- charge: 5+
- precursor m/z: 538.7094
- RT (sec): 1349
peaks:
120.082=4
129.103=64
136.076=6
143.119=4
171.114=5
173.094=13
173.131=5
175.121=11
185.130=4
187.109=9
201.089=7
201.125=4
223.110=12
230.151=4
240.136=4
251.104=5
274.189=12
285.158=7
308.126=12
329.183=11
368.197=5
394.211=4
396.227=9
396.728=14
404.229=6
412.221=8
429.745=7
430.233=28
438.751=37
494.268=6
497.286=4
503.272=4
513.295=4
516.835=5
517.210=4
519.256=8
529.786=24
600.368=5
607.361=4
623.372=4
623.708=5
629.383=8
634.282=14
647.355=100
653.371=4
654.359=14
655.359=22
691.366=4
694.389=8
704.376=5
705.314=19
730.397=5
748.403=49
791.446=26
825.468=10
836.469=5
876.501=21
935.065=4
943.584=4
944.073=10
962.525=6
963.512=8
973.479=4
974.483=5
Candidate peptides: no peptide assigned

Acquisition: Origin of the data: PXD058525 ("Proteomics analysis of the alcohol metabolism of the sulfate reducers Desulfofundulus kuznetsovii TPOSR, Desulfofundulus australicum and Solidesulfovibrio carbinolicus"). The sample: material: cells; genotype: wild type; treatment: electron donor: ethanol; dose: 20 mM; medium: sulfate basal medium with cobalt and vitamin B12; time: mid-exponential phase. Proteins were digested with trypsin. Fragmentation by HCD; spectra measured on Orbitrap Exploris 480.